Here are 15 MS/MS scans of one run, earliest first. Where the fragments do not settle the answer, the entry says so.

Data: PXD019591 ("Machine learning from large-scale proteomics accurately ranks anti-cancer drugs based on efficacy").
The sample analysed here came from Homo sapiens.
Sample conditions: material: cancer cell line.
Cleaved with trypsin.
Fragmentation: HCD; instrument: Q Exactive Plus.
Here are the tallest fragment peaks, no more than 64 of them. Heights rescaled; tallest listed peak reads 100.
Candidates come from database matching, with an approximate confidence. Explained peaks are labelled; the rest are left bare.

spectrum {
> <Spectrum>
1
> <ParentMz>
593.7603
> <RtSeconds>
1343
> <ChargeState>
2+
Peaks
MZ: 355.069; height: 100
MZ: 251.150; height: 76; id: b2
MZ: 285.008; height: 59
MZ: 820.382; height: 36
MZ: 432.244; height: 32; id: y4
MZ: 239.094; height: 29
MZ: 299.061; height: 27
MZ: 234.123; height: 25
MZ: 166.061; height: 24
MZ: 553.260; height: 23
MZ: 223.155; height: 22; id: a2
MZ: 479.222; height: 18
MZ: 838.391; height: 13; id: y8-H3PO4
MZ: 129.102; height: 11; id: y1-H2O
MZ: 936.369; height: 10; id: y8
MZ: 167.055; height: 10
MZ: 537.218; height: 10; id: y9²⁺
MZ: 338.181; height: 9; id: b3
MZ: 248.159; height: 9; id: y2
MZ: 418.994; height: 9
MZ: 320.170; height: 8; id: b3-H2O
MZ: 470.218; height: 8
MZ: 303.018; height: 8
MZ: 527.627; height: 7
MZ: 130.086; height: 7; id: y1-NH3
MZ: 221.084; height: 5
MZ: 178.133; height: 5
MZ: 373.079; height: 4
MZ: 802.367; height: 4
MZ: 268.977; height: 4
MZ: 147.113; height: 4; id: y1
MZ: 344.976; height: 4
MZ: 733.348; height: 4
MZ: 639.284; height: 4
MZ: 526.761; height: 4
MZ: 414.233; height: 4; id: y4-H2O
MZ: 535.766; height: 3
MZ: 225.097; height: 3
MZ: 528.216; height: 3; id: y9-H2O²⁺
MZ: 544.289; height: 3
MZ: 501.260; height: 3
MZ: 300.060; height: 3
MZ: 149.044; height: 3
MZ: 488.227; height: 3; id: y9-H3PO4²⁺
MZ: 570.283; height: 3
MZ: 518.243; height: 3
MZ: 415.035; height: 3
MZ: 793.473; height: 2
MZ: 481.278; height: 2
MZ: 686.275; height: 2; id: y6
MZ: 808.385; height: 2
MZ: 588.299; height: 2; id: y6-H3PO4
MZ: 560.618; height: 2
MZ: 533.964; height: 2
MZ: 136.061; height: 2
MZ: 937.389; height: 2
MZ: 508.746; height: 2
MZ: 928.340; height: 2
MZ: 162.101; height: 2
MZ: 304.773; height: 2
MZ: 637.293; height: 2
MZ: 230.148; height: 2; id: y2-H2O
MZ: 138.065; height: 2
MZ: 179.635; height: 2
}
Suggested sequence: LHSYSS[Phospho]PSTK - favoured, 75%; or LHSYS[Phospho]SPSTK - outside chance, 20%
Protein's organism: Homo sapiens
Precursor neutral mass: 1185.506 Da

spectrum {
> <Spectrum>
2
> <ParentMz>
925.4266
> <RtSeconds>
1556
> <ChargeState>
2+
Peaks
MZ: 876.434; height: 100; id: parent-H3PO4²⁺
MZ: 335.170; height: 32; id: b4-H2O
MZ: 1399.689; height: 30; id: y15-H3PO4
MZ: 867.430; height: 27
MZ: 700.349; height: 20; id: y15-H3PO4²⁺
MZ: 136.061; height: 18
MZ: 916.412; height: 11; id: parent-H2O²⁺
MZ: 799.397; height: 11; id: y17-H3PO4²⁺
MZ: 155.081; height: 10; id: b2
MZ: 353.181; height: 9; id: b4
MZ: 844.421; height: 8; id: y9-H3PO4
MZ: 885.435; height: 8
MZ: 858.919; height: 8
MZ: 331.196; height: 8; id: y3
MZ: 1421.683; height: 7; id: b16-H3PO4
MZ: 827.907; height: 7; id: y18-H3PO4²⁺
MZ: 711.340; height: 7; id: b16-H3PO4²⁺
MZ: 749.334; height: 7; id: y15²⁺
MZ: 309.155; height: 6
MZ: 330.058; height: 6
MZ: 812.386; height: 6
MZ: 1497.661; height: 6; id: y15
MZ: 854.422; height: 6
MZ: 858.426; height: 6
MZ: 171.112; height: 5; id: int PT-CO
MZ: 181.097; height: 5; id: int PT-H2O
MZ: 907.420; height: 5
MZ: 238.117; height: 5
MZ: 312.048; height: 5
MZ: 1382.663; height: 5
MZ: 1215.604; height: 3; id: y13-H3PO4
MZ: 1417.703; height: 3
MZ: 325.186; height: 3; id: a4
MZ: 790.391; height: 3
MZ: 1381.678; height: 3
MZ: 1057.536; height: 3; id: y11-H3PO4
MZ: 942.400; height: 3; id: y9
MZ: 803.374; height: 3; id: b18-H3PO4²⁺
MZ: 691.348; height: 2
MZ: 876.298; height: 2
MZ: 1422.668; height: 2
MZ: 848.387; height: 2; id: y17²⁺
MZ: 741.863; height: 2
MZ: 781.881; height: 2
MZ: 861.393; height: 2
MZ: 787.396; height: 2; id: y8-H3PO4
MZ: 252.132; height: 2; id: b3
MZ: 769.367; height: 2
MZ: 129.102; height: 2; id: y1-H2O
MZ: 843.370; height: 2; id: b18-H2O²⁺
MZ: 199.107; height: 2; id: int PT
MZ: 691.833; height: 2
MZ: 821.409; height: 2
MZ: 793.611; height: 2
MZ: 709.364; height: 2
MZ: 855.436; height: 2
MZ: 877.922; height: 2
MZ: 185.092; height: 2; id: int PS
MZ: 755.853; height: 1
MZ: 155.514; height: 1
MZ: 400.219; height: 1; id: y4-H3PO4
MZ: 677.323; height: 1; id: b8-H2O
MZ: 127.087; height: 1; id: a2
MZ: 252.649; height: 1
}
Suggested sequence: PGPTPSGTNVGSSGRS[Phospho]PSK - probable, 85%; or PGPTPSGTNVGSS[Phospho]GRSPSK - outside chance, 10%; or PGPTPSGTNVGS[Phospho]SGRSPSK - outside chance, 5%
Mods: phosphorylation on S16
Bonds covered: 5 of 18
Protein's organism: Homo sapiens
Precursor neutral mass: 1848.839 Da
Order not fixed by the main ion series: P1-G2, P5-V10, G11-S16, P17-K19

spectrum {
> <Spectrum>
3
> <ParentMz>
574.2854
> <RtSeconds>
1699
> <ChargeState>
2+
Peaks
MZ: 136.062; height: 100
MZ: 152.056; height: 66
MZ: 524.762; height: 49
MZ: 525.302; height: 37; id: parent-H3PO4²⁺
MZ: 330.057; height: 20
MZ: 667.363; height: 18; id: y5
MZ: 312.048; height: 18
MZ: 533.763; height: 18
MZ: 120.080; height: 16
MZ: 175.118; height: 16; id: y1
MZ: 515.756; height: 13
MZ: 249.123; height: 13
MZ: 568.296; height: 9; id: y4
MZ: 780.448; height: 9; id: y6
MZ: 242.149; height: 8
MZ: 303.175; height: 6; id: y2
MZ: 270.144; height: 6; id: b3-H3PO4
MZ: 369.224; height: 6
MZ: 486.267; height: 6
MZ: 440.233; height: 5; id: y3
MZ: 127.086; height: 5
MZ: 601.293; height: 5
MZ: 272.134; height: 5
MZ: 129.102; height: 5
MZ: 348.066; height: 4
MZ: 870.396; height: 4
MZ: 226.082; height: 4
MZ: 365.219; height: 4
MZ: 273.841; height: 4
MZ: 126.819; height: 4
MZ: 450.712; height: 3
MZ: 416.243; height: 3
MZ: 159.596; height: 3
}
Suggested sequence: S[Phospho]SILVQHQR - favoured, 75%; or SS[Phospho]ILVQHQR - outside chance, 20%
Protein's organism: Homo sapiens
Precursor neutral mass: 1146.556 Da

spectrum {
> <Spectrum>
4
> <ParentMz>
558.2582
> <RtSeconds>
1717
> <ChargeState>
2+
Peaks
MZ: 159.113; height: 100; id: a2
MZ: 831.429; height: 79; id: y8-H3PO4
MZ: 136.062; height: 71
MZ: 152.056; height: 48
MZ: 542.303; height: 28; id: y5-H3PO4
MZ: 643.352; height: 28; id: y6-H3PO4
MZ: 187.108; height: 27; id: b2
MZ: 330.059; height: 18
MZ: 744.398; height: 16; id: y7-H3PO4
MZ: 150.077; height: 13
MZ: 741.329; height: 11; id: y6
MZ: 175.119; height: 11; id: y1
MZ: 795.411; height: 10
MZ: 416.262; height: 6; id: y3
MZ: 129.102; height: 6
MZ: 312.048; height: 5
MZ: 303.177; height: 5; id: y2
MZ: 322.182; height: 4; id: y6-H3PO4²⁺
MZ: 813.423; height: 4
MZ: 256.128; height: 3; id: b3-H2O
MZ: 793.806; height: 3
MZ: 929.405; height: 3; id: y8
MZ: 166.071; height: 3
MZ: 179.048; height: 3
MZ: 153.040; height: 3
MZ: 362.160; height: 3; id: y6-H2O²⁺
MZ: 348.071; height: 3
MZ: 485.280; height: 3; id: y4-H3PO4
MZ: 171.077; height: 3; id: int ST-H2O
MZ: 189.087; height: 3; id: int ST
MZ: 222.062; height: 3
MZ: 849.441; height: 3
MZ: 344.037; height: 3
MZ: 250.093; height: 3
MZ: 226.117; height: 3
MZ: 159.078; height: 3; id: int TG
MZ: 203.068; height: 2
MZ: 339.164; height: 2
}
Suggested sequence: SVSTTGS[Phospho]LQR - probable, 95%
Mods: phosphorylation on S7
Bonds covered: 5 of 9
Protein's organism: Homo sapiens
Precursor neutral mass: 1114.502 Da
Order not fixed by the main ion series: S1-V2, S3-T4, T5-S7

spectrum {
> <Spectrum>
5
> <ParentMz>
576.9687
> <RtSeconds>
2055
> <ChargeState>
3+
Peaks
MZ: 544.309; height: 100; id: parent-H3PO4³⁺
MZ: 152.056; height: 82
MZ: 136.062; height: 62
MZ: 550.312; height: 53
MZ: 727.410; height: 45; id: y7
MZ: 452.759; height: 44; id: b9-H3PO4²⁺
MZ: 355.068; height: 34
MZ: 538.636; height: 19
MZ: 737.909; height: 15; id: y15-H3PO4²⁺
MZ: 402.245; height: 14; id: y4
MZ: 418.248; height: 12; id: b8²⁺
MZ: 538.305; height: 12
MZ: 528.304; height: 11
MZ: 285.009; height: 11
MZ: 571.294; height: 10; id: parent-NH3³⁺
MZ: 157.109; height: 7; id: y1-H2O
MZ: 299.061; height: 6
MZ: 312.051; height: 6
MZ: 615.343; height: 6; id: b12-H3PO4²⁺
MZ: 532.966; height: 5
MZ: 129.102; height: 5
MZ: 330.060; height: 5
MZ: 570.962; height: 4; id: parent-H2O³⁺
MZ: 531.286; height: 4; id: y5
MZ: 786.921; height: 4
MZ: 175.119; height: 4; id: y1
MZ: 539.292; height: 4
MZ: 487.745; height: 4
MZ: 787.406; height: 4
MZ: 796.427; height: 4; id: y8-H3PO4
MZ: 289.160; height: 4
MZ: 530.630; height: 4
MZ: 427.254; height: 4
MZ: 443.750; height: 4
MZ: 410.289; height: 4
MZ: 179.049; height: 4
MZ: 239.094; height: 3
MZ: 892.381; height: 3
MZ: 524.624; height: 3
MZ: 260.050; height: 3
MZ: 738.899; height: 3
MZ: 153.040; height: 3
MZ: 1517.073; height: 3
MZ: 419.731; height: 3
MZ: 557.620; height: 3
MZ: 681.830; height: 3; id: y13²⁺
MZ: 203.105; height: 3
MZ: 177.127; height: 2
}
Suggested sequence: RPLAPSGRS[Phospho]PVEGLGR - probable, 90%
Mods: phosphorylation on S9
Bonds covered: 6 of 15
Protein's organism: Homo sapiens
Precursor neutral mass: 1727.884 Da
Order not fixed by the main ion series: R1-L3, A4-R8, P10-V11, G13-G15

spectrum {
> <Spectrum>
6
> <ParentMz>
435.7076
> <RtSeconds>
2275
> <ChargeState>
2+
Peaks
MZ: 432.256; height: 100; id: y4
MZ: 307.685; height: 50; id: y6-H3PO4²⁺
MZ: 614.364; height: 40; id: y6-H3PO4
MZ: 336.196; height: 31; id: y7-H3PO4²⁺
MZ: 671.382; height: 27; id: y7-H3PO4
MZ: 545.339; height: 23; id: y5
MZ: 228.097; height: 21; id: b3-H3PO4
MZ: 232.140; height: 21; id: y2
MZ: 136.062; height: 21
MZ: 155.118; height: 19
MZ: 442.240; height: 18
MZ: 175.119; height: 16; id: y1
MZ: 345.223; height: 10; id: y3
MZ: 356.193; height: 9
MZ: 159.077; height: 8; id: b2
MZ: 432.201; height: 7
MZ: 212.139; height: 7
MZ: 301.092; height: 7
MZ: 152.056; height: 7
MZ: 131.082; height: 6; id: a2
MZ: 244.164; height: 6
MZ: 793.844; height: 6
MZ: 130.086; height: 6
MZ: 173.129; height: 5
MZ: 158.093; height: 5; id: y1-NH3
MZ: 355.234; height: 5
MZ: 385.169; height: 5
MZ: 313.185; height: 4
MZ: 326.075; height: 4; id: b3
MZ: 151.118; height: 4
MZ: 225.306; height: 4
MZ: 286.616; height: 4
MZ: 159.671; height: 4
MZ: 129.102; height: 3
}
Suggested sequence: TGS[Phospho]ISLGR - secure, 99%
Mods: phosphorylation on S3
Bonds covered: 6 of 7
Protein's organism: Homo sapiens
Precursor neutral mass: 869.401 Da
Order not fixed by the main ion series: T1-G2

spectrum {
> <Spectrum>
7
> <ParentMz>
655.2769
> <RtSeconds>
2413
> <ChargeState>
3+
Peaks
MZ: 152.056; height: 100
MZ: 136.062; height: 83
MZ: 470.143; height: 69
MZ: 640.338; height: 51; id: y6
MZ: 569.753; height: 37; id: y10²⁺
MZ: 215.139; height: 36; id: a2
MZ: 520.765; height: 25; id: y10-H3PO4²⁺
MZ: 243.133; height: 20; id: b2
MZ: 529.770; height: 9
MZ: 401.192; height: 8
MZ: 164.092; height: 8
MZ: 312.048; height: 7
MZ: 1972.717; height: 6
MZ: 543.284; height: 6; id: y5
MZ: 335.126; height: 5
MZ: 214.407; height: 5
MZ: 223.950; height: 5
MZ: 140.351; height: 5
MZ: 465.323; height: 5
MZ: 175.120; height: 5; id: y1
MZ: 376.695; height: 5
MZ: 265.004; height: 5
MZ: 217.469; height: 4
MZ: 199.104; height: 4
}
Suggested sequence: LESSDLT[Phospho]PPHS[Phospho]PPPSSR - uncertain, 50%; or LES[Phospho]SDLTPPHS[Phospho]PPPSSR - outside chance, 25%; or LESS[Phospho]DLTPPHS[Phospho]PPPSSR - outside chance, 20%
Protein's organism: Homo sapiens
Precursor neutral mass: 1962.809 Da

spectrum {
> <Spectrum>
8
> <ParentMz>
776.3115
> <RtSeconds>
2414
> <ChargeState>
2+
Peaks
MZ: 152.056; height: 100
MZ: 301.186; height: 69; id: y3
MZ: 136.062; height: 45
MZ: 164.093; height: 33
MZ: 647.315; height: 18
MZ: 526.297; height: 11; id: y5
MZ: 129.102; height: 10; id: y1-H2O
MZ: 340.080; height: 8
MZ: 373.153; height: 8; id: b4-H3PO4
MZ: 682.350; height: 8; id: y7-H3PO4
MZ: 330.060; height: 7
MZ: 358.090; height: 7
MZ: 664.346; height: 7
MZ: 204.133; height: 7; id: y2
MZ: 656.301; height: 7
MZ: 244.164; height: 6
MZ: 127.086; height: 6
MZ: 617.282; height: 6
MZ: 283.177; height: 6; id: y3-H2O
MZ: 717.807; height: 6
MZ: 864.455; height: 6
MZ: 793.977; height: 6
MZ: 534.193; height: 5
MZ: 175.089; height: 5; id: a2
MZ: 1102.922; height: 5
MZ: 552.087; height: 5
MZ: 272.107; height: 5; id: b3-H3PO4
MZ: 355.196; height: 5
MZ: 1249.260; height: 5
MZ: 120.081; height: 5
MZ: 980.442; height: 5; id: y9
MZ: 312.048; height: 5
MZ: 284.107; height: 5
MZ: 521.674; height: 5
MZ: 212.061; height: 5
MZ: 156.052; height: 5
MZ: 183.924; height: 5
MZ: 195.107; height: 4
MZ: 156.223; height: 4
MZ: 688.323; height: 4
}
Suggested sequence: AMS[Phospho]TTSISS[Phospho]PQPGK - uncertain, 45%; or AMST[Phospho]TSISS[Phospho]PQPGK - outside chance, 15%; or AMS[Phospho]TTSIS[Phospho]SPQPGK - outside chance, 15%; or AMSTT[Phospho]SISS[Phospho]PQPGK - outside chance, 10%
Protein's organism: Homo sapiens
Precursor neutral mass: 1550.608 Da

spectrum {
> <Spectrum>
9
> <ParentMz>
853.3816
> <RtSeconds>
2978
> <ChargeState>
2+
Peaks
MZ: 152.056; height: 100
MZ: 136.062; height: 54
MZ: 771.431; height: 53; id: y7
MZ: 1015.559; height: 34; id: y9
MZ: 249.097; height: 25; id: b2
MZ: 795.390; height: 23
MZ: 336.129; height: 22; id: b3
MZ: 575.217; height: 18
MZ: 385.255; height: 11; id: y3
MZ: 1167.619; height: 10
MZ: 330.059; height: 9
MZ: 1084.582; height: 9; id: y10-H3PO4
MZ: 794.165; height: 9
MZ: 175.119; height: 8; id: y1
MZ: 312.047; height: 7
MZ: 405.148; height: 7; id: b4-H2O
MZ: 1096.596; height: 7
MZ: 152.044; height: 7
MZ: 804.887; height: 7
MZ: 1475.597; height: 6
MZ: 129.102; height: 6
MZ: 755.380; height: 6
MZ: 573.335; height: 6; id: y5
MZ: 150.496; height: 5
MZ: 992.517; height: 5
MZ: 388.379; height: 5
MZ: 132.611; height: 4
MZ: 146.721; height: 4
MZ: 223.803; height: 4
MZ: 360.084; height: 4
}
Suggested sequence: [Gln->pyro-Glu]-QHSSTS[Phospho]PFPTSTPLR - favoured, 80%; or [Gln->pyro-Glu]-QHSS[Phospho]TSPFPTSTPLR - outside chance, 15%
Protein's organism: Homo sapiens
Precursor neutral mass: 1704.749 Da

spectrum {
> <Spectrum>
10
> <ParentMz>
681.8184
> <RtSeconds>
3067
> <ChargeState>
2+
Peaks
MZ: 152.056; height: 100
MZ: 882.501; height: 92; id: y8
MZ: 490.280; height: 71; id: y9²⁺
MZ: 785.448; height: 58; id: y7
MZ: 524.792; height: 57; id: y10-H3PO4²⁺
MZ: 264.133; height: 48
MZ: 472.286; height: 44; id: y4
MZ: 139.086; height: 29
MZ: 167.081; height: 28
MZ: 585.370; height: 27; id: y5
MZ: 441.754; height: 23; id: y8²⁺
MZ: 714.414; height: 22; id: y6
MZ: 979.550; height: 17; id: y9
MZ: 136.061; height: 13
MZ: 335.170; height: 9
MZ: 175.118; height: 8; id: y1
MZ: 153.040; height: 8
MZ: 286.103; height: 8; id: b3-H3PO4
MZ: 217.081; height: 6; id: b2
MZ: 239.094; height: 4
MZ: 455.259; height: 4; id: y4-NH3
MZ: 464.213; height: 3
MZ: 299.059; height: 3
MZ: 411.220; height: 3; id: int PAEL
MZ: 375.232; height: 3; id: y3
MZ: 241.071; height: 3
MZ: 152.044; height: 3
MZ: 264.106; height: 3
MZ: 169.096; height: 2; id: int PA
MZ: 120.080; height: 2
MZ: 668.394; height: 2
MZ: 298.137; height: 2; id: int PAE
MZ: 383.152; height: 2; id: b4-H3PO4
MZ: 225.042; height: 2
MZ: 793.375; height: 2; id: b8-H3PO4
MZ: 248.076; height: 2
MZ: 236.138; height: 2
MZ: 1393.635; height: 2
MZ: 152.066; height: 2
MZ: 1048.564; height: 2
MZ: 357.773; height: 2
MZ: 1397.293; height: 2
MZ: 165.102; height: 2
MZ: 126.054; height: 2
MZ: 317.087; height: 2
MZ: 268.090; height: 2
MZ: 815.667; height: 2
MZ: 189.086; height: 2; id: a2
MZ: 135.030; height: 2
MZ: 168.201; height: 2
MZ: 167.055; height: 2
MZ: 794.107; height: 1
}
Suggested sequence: SES[Phospho]PPAELPSLR - secure, 99%
Mods: phosphorylation on S3
Bonds covered: 9 of 11
Protein's organism: Homo sapiens
Precursor neutral mass: 1361.622 Da
Order not fixed by the main ion series: S1-E2, S10-L11

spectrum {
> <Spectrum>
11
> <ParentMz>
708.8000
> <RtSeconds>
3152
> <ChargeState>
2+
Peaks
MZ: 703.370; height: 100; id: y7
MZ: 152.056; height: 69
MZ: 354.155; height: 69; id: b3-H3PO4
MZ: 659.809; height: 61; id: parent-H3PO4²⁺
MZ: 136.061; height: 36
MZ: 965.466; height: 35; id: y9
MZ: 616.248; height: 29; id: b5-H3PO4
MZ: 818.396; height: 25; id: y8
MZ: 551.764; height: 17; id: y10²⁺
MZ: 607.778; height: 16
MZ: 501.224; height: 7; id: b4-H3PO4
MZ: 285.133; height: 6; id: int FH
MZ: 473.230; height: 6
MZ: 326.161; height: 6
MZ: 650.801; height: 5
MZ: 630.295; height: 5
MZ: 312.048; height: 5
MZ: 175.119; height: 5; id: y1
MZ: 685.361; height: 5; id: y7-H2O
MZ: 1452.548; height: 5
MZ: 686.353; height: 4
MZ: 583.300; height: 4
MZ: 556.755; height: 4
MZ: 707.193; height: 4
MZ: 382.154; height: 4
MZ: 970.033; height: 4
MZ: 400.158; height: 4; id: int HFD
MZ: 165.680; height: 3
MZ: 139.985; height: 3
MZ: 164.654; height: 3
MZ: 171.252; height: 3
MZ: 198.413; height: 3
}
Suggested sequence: S[Phospho]FHFDPLSSGSR - probable, 90%
Mods: phosphorylation on S1
Bonds covered: 5 of 11
Protein's organism: Homo sapiens
Precursor neutral mass: 1415.585 Da
Order not fixed by the main ion series: S1-F2, P6-S11

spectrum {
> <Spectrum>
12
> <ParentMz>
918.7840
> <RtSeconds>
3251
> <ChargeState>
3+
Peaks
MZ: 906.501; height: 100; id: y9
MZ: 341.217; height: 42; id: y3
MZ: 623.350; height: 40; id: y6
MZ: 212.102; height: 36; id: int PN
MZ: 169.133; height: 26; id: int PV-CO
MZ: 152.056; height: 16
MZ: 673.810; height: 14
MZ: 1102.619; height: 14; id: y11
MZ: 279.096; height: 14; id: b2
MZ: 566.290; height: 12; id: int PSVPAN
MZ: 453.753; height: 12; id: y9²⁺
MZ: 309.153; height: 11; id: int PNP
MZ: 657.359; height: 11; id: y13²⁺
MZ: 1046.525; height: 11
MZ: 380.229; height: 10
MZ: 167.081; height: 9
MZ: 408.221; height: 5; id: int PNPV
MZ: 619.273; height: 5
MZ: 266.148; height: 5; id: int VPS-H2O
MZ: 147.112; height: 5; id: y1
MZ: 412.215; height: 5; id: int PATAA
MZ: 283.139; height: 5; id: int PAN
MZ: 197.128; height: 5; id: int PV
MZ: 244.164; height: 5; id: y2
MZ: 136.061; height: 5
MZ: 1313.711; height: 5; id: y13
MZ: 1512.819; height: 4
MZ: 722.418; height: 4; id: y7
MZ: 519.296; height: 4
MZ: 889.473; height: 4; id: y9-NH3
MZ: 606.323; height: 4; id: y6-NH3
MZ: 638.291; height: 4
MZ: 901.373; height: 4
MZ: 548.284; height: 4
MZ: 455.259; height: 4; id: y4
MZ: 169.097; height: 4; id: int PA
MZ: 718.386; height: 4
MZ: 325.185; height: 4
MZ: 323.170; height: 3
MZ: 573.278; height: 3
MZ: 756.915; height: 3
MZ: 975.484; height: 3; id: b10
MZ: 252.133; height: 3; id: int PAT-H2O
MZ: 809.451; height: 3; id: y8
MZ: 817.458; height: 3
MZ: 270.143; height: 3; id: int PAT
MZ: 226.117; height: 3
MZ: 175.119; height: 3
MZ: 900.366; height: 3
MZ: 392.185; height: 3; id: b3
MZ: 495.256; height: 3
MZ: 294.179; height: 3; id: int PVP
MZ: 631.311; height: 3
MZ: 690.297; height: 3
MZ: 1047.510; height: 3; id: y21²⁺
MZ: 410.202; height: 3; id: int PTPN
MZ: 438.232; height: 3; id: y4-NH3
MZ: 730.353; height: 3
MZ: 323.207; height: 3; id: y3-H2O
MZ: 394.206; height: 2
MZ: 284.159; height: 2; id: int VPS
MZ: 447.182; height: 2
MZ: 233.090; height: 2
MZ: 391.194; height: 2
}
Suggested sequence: YDIPATAATATS[Phospho]PTPNPVPSVPANPPK - favoured, 70%; or YDIPATAATAT[Phospho]SPTPNPVPSVPANPPK - outside chance, 15%; or YDIPATAATATSPT[Phospho]PNPVPSVPANPPK - outside chance, 10%
Protein's organism: Homo sapiens
Precursor neutral mass: 2753.330 Da

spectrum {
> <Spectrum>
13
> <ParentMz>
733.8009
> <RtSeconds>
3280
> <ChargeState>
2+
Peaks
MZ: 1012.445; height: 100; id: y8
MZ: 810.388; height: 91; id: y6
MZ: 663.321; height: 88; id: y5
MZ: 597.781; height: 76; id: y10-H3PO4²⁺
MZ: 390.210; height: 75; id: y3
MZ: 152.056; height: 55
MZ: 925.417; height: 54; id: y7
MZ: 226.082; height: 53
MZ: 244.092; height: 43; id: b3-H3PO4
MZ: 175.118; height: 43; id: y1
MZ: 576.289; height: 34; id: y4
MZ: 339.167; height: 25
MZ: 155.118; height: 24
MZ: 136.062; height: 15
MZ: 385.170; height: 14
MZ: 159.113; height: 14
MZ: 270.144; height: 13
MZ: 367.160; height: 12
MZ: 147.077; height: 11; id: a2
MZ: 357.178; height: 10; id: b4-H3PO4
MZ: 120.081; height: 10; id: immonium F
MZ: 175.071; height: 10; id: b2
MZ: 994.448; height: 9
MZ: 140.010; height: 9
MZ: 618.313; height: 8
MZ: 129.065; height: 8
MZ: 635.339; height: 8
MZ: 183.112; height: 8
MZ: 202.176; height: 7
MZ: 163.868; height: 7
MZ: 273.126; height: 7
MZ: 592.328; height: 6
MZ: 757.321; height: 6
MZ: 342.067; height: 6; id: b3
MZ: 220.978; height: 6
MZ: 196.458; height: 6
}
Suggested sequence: SSS[Phospho]LSDFSWSQR - probable, 95%
Mods: phosphorylation on S3
Bonds covered: 9 of 11
Protein's organism: Homo sapiens
Precursor neutral mass: 1465.587 Da
Order not fixed by the main ion series: S10-Q11

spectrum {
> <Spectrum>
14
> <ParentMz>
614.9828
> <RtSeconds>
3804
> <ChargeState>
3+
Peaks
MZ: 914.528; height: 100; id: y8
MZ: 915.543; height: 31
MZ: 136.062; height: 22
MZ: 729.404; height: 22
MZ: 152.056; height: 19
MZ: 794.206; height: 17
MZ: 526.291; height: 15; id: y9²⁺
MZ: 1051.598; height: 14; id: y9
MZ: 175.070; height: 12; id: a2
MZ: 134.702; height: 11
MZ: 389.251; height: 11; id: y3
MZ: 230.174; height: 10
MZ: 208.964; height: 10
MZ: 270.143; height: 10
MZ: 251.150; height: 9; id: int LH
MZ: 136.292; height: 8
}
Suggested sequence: DSLS[Phospho]PVLHPSDLILTR - uncertain, 50%; or DS[Phospho]LSPVLHPSDLILTR - outside chance, 10%
Precursor neutral mass: 1841.927 Da

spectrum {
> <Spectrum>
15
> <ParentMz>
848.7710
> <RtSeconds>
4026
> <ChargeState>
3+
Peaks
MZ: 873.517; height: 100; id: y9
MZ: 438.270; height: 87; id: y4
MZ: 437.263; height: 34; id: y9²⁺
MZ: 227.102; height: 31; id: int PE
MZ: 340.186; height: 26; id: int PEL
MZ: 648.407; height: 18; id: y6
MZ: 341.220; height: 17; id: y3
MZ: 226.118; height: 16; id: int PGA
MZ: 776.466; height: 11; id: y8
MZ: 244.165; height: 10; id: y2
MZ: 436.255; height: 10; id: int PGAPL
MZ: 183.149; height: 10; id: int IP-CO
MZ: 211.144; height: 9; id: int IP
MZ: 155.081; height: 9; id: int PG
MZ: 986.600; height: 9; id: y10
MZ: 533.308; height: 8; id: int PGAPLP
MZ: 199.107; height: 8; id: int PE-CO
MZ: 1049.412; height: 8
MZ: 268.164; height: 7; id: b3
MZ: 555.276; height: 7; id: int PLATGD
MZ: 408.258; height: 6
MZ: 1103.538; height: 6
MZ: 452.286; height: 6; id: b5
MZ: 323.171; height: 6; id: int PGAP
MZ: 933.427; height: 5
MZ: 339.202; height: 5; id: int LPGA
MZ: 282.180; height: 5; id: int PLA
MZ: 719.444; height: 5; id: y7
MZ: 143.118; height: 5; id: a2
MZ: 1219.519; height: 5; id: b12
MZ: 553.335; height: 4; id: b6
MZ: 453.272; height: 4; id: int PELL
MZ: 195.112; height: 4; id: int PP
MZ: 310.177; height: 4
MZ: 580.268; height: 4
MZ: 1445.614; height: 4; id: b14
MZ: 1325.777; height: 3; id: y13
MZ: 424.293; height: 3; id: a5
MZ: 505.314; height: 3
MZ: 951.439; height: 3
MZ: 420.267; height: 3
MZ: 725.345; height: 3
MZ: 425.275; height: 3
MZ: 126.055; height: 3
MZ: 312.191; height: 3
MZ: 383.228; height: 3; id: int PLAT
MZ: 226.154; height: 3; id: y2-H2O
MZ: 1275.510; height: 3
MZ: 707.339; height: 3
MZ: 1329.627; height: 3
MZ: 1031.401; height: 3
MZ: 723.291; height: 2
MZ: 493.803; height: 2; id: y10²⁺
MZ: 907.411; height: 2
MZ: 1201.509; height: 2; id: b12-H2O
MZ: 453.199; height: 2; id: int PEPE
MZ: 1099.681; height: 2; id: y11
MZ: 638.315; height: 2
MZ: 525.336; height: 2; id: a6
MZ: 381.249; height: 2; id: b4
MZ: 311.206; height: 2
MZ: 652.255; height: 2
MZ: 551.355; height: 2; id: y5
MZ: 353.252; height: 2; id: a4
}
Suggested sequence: GIPLATGDTS[Phospho]PEPELLPGAPLPPPK - favoured, 80%; or GIPLATGDT[Phospho]SPEPELLPGAPLPPPK - outside chance, 15%
Protein's organism: Homo sapiens
Precursor neutral mass: 2543.291 Da